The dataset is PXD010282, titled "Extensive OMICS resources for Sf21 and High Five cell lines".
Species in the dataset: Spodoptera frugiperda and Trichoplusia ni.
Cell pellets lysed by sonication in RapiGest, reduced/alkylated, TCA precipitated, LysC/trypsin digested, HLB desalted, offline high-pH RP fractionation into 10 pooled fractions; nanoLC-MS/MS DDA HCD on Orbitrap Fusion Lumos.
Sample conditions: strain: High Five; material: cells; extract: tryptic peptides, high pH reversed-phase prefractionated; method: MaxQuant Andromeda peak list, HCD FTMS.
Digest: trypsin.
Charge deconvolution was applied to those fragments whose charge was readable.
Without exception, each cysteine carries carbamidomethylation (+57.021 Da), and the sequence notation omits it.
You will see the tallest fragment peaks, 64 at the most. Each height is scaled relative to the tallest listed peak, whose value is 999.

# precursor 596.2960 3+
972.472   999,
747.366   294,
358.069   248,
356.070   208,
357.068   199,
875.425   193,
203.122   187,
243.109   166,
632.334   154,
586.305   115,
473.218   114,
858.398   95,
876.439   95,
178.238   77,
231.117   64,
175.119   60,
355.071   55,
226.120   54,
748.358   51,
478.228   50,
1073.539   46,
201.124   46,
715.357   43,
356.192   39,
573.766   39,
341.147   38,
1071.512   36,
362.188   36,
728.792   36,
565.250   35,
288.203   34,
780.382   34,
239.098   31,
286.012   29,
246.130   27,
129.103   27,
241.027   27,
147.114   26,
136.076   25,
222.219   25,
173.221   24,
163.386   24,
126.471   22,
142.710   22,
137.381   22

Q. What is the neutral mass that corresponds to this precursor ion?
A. 1785.866 Da, from (m/z − 1.00728) × 3.

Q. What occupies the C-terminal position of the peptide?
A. The residue is arginine (R).

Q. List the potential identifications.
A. {"MVNQLQTPQDSQELR": 0.99}

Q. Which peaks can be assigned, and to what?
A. 972.472 y8; 747.366 y6; 875.425 y7; 203.122 a2; 243.109 NQ internal; 632.334 y5; 586.305 b5; 473.218 b4; 858.398 y7-NH3; 231.117 b2; 175.119 y1; 226.120 PQ internal; 478.228 y8-NH3^2+; 1073.539 y9; 356.192 NQL internal; 341.147 PQD internal; 288.203 y2

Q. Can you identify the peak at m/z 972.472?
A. m/z: 972.472 | Ion: y8 | Description: the last 8 residues (PQDSQELR), charge 1+